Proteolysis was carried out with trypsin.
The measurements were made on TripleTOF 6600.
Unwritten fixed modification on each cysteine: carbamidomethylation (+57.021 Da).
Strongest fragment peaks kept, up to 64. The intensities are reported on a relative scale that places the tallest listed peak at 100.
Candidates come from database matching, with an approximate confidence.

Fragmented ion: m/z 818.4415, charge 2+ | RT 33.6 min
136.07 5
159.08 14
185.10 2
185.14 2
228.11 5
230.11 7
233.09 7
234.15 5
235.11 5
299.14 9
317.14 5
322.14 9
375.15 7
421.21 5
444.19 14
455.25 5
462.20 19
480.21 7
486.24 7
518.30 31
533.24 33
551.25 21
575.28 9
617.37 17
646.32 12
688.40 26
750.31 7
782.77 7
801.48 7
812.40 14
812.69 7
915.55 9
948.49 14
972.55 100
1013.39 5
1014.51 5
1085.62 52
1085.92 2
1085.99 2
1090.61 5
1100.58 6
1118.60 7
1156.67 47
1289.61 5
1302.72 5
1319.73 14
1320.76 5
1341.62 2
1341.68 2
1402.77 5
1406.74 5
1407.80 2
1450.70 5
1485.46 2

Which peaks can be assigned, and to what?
{"972.55": "y10+", "1085.62": "y11+", "1156.67": "y12+", "533.24": "b6-H2O+", "518.30": "y5+", "688.40": "y7+", "551.25": "b6+", "462.20": "b5-H2O+", "617.37": "y6+", "1319.73": "y13+", "948.49": "b10+", "646.32": "b7-H2O+", "299.14": "b4-H2O+", "322.14": "internal-ASY", "230.11": "b3+", "480.21": "b5+", "801.48": "y8+", "1118.60": "b12+", "1100.58": "b12-H2O+", "1406.74": "y14+", "234.15": "y2+", "1302.72": "y13-NH3+"}

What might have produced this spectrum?
SAASYALGNIAVGNLSK
Estimated probability: 0.99
Alternative assignments: none

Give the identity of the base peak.
The peak at m/z 972.55 belongs to y10+, i.e. the last 10 residues (GNIAVGNLSK), charge 1+.